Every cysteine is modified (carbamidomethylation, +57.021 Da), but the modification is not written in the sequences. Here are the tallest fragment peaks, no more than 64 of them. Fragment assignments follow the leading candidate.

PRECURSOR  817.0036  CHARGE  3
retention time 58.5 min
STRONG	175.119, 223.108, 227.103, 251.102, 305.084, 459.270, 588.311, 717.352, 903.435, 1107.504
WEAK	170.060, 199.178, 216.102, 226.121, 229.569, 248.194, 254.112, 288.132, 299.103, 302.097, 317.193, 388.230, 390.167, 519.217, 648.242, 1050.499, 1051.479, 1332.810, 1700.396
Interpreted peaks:
y1 175.119
y3 317.193
y4 388.230
y5 459.270
y6 588.311
y7 717.352
y8 903.435
y9 1050.499
b2 251.102
a2 223.108
PE internal 227.103
DEG internal 302.097
PEY internal 390.167
Sequence: SYAPEYEEEDEGFWEEAAAAR
Certainty: strong, 90%
Could also be: n/a
PTMs: none
Calculated mass: 2448.0030 Da
Error: -5.7 ppm
Share of listed intensity explained: 75%
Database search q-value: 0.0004
Protein match: Mannosyl-oligosaccharide glucosidase (SMACR_02532, A0A8S8ZRW4)
Species: Sordaria macrospora
Measured neutral mass: 2447.989 Da
Residues whose order the peaks leave open: S1-Y2, A3-G12

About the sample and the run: This sample is of Sordaria macrospora origin. Sample details: genotype: wild type; medium: SWG medium. The digest was prepared with trypsin. Measured on Q Exactive HF (HCD).